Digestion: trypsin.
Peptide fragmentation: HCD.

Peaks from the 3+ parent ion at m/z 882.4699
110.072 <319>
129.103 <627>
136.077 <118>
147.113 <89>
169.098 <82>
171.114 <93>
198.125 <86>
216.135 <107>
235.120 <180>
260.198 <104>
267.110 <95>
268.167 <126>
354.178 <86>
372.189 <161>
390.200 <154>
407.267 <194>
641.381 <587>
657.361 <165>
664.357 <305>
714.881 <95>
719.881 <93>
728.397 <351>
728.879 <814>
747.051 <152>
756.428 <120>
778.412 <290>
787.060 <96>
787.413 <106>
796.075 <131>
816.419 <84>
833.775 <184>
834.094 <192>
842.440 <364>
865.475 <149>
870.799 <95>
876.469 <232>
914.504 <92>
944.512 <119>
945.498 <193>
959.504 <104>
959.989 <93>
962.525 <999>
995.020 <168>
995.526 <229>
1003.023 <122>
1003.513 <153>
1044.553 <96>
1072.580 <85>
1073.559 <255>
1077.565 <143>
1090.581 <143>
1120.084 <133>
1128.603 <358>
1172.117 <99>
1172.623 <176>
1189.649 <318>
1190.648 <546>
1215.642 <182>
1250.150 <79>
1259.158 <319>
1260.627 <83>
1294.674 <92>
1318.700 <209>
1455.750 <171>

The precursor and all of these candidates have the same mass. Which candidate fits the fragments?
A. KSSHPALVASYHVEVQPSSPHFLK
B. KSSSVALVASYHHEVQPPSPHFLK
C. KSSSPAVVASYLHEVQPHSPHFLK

C, sequence KSSSPAVVASYLHEVQPHSPHFLK.

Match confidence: confident
Ions assigned: 147.113 -> y1 +K | 260.198 -> y2 +L | 407.267 -> y3 +F | 641.381 -> y5 +PH | 865.475 -> y7 +HS | 962.525 -> y8 +P | 1090.581 -> y9 +Q | 1189.649 -> y10 +V | 1318.700 -> y11 +E | 1455.750 -> y12 +H | 945.498 -> y16^2 | 995.020 -> y17^2 +V | 1044.553 -> y18^2 +V | 1128.603 -> y20^2 +PA | 1172.117 -> y21^2 +S | 1215.642 -> y22^2 +S | 1259.158 -> y23^2 +S | 216.135 -> b2 +KS | 390.200 -> b4 +SS | 657.361 -> b7 +PAV | 756.428 -> b8 +V | 914.504 -> b10 +AS | 1077.565 -> b11 +Y | 1190.648 -> b12 +L | 664.357 -> b13^2 +H | 728.879 -> b14^2 +E | 778.412 -> b15^2 +V | 842.440 -> b16^2 +Q | 959.504 -> b18^2 +PH | 1003.023 -> b19^2 +S | 1120.084 -> b21^2 +PH | 1250.150 -> b23^2 +FL | 129.103 -> y1-H2O | 944.512 -> y8-H2O | 1072.580 -> y9-H2O | 1073.559 -> y9-NH3 | 198.125 -> b2-H2O | 372.189 -> b4-H2O | 235.120 -> b5-H2O^2 | 1172.623 -> b12-H2O | 719.881 -> b14-H2O^2 | 876.469 -> p-H2O^3 | 169.098 -> PA internal | 171.114 -> AV internal | 267.110 -> HE internal | 268.167 -> PAV internal | 110.072 -> imm(H) | 136.077 -> imm(Y) | 995.526 -> y17^2 M+1